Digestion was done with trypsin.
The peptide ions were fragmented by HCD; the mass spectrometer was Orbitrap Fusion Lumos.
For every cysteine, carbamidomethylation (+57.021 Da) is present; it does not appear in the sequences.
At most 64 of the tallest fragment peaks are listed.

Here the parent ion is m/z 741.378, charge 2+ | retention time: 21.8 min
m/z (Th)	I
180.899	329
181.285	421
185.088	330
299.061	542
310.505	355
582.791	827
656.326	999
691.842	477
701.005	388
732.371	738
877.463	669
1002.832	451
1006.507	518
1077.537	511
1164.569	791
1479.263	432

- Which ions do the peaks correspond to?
  y10++	582.791
y11++	656.326
y12++	691.842
precursor-H2O++	732.371
y7	877.463
y8	1006.507
y9	1077.537
y10	1164.569

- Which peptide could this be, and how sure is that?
  VAFSAEKEEKSEK (0.99)

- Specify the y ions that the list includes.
  y7, y8, y9, y10, y11 and y12.

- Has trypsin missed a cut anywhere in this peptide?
  After K7 and K10; 2 in total.

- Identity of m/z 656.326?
  It is y11++ at m/z 656.326: the last 11 residues (FSAEKEEKSEK), charge 2+.